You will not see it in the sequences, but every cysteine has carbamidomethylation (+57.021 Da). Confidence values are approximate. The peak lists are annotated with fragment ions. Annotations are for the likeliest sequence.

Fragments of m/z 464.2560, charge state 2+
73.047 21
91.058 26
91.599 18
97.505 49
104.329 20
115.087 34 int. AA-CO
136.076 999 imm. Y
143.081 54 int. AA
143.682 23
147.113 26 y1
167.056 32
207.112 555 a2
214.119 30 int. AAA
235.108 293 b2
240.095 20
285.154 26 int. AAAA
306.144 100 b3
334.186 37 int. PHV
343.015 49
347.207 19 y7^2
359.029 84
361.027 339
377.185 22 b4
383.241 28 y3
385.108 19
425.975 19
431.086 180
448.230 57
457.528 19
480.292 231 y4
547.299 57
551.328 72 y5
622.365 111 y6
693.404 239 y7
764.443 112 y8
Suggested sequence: YAAAAPHVK
Chance of being right: 99%
Elemental formula: C43H66N12O11; Calculated monoisotopic mass: 926.4974 Da; Precursor mass error: +0.0 ppm; Bond coverage: 7 of 8; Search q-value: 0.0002; Measured neutral mass: 926.497 Da

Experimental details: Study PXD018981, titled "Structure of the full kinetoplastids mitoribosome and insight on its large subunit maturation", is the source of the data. Species in the dataset: Leishmania tarentolae and Trypanosoma cruzi cruzi. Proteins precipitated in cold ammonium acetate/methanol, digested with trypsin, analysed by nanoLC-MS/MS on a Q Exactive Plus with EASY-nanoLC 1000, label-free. Digestion: trypsin.